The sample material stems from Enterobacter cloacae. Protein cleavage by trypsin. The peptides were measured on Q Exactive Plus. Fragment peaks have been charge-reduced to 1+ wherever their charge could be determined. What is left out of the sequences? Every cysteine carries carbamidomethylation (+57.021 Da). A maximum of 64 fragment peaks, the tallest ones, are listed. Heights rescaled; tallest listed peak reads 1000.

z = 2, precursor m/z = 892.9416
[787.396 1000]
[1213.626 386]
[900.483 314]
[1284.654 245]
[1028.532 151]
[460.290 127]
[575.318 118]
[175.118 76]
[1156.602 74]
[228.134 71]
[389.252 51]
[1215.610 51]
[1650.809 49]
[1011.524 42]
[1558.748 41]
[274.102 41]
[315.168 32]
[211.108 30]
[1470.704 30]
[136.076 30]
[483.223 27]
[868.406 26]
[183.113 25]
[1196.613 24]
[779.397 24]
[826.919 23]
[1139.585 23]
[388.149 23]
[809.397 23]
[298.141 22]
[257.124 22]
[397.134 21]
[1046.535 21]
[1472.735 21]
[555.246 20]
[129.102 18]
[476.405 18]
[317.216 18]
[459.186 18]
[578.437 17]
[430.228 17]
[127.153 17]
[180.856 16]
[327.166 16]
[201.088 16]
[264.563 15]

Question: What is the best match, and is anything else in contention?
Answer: LNSGEAGQQLPDDATLR (prob. 99%)

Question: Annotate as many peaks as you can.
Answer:
mz,ion
175.118,y1
201.088,int EA
211.108,b2-NH3
228.134,b2
257.124,int QQ
274.102,int SGE
298.141,b3-NH3
315.168,b3
388.149,int NSGE
389.252,y3
460.290,y4
483.223,b5-H2O
555.246,b6-NH3
575.318,y5
779.397,y15^2+
787.396,y7
900.483,y8
1011.524,y9-NH3
1028.532,y9
1139.585,y10-NH3
1156.602,y10
1196.613,y11-NH3
1213.626,y11
1284.654,y12
1470.704,y14

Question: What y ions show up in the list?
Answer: y1, y3, y4, y5, y7, y8, y9, y10, y11, y12, y14 and y15.

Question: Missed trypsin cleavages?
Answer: No missed sites.

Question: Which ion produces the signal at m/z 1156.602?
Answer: Identity of m/z 1156.602: y10 - the last 10 residues (QQLPDDATLR), charge 1+.